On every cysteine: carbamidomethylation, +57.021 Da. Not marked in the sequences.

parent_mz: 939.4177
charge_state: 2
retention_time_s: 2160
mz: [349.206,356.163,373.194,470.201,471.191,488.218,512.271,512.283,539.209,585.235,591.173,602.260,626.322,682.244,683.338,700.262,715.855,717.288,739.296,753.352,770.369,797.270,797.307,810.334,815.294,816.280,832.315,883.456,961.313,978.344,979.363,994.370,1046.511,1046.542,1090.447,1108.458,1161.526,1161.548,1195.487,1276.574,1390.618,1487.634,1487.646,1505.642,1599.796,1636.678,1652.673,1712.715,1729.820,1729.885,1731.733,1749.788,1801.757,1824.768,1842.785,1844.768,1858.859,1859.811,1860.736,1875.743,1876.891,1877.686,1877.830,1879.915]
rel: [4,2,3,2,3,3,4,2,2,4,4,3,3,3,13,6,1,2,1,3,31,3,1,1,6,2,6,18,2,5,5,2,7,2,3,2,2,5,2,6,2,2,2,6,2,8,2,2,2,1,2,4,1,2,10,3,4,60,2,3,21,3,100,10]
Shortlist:
- QLMDNDDYLSGNYTTK (secure)
Modified residues: none
Precursor mass error: +3.2 ppm
Explained intensity: 63%
Backbone bonds with an ion: 14 of 15
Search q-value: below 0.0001
Protein: Biotin carboxylase (accC, A0A3M7L812)
Protein positions: 422-437
Taxon: Chryseobacterium nematophagum
Measured neutral mass: 1876.821 Da
Order taken from the database: none
Interpreted peaks: 349.21 = y3; 356.16 = b3-NH3; 373.19 = b3; 470.20 = b4-H2O; 471.19 = b4-NH3; 488.22 = b4; 512.27 = y4; 585.24 = b5-NH3; 602.26 = b5; 626.32 = y5; 683.34 = y6; 700.26 = b6-NH3; 717.29 = b6; 753.35 = y7-NH3; 770.37 = y7; 810.33 = y14-NH3^2+; 815.29 = b7-NH3; 832.32 = b7; 883.46 = y8; 978.34 = b8-NH3; 1046.51 = y9; 1090.45 = b9-H2O; 1108.46 = b9; 1161.55 = y10; 1195.49 = b10; 1276.57 = y11; 1390.62 = y12; 1487.63 = y13-H2O; 1505.64 = y13; 1636.68 = y14; 1731.73 = b15; 1749.79 = y15; 1877.83 = precursor

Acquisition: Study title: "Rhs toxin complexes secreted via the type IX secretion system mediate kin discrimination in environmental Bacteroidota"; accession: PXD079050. Taxon: Chryseobacterium nematophagum. Experimental condition: material: culture supernatant (secreted proteins); time: overnight culture; extract: TCA precipitation. Digestion of the proteins employed trypsin. Recorded on timsTOF HT.